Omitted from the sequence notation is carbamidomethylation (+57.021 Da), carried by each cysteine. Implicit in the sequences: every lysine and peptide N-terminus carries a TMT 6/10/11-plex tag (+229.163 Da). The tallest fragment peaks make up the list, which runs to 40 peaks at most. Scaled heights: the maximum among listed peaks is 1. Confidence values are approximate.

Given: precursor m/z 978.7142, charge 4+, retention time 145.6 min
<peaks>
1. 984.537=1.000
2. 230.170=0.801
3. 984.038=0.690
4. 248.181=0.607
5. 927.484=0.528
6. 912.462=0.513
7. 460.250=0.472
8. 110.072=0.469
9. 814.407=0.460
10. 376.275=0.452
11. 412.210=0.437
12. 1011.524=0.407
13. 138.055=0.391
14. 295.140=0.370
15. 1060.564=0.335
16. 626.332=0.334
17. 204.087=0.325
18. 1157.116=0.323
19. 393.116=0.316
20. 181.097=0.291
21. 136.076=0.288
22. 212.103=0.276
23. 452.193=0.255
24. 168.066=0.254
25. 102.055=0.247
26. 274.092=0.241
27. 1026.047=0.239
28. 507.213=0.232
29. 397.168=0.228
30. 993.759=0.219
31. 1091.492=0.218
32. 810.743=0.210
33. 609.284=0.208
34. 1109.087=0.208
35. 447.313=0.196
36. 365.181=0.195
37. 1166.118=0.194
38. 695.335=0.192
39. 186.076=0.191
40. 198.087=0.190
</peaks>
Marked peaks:
| m/z | ion |
|---|---|
| 102.055 | immonium E |
| 230.170 | whole tag |
| 393.116 | PNT[Phospho] internal |
| 460.250 | y4 |
| 626.332 | b4 |
| 814.407 | y7 |
| 927.484 | y8 |
| 984.038 | y15^2 |
| 984.537 | y15^2 isotope |
| 1091.492 | b8 |
| 1166.118 | y19-H3PO4^2 |
Likeliest peptide: SPPDQS[Phospho]AVPNT[Phospho]PPST[Phospho]PVKLEEDLPQEPTSR (doubtful, 20%); or SPPDQSAVPNT[Phospho]PPS[Phospho]T[Phospho]PVKLEEDLPQEPTSR (doubtful, 15%); or SPPDQS[Phospho]AVPNT[Phospho]PPS[Phospho]TPVKLEEDLPQEPTSR (doubtful, 10%); or other (tentative, 55%)

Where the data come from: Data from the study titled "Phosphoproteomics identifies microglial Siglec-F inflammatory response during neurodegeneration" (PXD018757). In terms of species, the sample is from Mus musculus. Experimental condition: method: TMT labelled, phosphopeptide enrichment, LC-MS/MS. Proteolytic enzyme: trypsin. The fragments were produced by HCD.